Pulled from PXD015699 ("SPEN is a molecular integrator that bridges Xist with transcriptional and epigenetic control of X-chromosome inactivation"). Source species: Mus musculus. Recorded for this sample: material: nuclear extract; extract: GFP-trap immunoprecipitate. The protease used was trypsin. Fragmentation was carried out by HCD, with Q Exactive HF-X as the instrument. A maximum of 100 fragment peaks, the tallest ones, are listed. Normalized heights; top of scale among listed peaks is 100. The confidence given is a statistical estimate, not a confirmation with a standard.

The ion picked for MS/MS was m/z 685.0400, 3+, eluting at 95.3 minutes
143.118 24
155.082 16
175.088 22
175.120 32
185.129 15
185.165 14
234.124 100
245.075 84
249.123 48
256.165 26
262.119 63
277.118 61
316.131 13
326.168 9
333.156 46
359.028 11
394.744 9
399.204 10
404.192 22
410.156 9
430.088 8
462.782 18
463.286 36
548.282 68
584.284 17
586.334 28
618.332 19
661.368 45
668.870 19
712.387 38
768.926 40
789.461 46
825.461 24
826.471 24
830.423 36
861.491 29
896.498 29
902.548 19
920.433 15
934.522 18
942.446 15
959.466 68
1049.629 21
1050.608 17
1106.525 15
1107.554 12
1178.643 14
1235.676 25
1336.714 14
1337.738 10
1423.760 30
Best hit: NFAALLSTGEFLKLPFER, secure
Calculated monoisotopic mass: 2052.1044 Da
Precursor mass error: -3.0 ppm
Explained intensity: 60%
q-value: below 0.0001
Protein match: Kelch-like protein 13 (Klhl13, Q80TF4)
Species: Mus musculus
Measured neutral mass: 2052.098 Da
Peak annotations: y1 at 175.120; internal AL at 185.129; a2 at 234.124; internal EF-28 at 249.123; internal AAL at 256.165; b2 at 262.119; internal EF at 277.118; b3-17 at 316.131; b3 at 333.156; b4 at 404.192; y4 at 548.282; y10^2 at 618.332; y5 at 661.368; y11^2 at 668.870; y12^2 at 712.387; y13^2 at 768.926; y6 at 789.461; y14^2 at 825.461; y16^2 at 896.498; y7 at 902.548; y8 at 1049.629; y9 at 1178.643; y10 at 1235.676; y11 at 1336.714; y12 at 1423.760